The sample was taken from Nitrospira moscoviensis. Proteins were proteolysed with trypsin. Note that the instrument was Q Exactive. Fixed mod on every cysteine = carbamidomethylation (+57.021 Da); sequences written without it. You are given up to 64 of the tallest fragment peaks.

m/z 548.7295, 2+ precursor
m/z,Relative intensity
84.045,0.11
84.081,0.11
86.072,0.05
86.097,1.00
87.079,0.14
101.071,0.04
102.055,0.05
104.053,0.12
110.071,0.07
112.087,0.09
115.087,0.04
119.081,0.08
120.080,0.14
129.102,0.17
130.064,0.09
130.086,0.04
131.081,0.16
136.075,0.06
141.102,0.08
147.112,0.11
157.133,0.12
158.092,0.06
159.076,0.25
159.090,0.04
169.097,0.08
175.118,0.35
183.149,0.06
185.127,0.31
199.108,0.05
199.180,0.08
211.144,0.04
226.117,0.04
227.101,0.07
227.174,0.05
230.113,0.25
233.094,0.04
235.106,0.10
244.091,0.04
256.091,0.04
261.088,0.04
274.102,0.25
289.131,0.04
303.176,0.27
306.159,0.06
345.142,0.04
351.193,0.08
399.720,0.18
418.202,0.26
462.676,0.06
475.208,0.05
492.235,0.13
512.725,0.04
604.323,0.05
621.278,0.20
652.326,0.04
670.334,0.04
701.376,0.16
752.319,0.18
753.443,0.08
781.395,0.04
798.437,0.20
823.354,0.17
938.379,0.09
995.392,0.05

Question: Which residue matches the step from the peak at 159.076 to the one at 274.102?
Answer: The step is 115.026; aspartate (D) has residue mass 115.027 and matches it.

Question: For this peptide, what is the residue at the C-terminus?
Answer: Arginine, i.e. R.

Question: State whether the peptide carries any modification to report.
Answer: None to report.

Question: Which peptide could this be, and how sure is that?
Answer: TGDAMEWMR
Reliability: confident

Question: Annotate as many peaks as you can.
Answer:
175.118: y1
274.102: b3
159.076: b2
621.278: y4
752.319: y5
823.354: y6
131.081: a2
492.235: y3
104.053: immonium M
84.045: immonium E-H2O
938.379: y7
112.087: immonium R-NH3
158.092: y1-NH3
306.159: y2
475.208: y3-NH3
102.055: immonium E
244.091: internal GDA
159.090: immonium W
256.091: b3-H2O
289.131: y2-NH3
345.142: b4

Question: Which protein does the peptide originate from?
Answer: Putative O-methyltransferase, family 2 (NITMOv2_3654, A0A0K2GGH7), residues 299 to 307.

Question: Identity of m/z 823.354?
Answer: The peak at m/z 823.354 is the ion y6, which here means the last 6 residues (AMEWMR), charge 1+.